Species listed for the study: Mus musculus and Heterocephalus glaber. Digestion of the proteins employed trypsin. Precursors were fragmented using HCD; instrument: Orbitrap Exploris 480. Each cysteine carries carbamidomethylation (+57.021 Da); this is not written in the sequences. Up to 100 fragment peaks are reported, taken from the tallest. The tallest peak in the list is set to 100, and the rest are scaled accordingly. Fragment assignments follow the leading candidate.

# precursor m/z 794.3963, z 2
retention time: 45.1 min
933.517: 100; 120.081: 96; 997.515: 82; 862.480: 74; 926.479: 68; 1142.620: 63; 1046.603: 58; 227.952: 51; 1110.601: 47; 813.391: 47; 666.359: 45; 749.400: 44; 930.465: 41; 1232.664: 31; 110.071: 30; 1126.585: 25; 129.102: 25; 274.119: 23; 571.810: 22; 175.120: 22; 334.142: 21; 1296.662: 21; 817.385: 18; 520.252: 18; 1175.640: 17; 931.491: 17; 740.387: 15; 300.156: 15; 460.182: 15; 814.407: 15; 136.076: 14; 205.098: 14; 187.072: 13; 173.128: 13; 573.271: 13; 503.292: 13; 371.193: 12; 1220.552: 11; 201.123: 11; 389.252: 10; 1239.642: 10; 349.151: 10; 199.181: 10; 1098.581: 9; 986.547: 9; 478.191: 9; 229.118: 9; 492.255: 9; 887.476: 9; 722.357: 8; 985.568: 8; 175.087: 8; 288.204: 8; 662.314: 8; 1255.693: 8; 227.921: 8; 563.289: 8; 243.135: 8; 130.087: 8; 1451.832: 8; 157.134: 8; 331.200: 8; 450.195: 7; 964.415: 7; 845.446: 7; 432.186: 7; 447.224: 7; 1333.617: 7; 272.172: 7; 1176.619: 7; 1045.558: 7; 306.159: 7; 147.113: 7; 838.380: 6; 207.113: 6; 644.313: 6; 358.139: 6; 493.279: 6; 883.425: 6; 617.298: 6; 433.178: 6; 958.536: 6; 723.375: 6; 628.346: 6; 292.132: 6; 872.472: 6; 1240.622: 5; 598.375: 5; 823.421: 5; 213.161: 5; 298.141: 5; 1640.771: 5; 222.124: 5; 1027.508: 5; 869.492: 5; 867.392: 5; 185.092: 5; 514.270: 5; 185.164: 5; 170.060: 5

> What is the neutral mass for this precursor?
By the relation M = (m/z − 1.00728) × 2, M is 1586.778 Da.

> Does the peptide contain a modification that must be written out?
Yes. Modification entry: oxidation on M9.

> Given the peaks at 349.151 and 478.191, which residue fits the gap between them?
The match is glutamate (E): gap 129.040, residue mass 129.043.

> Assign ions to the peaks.
m/z 933.52: y8-CH4SO
m/z 120.08: imm. F
m/z 997.52: y8
m/z 862.48: y7-CH4SO
m/z 926.48: y7
m/z 1046.60: y9-CH4SO
m/z 1110.60: y9
m/z 813.39: y6
m/z 666.36: y5
m/z 749.40: y6-CH4SO
m/z 1232.66: y11-CH4SO
m/z 274.12: b3-H2O
m/z 175.12: y1
m/z 334.14: FGE internal
m/z 1296.66: y11
m/z 1175.64: y10-CH4SO
m/z 300.16: GEL internal
m/z 460.18: b5-H2O
m/z 136.08: imm. Y
m/z 573.27: b6-H2O
m/z 503.29: y4
m/z 371.19: GELA internal
m/z 389.25: y3
m/z 1239.64: y10
m/z 349.15: b4
m/z 478.19: b5
m/z 288.20: y2
m/z 662.31: b7
m/z 447.22: FGEL internal
m/z 644.31: b7-H2O
m/z 292.13: b3

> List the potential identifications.
GSFGELALM(ox)YNTLR (confidence 99%)

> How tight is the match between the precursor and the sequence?
The deviation from the calculated m/z of 794.3954 is +1.1 ppm.

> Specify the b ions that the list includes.
b3, b4, b5 and b7.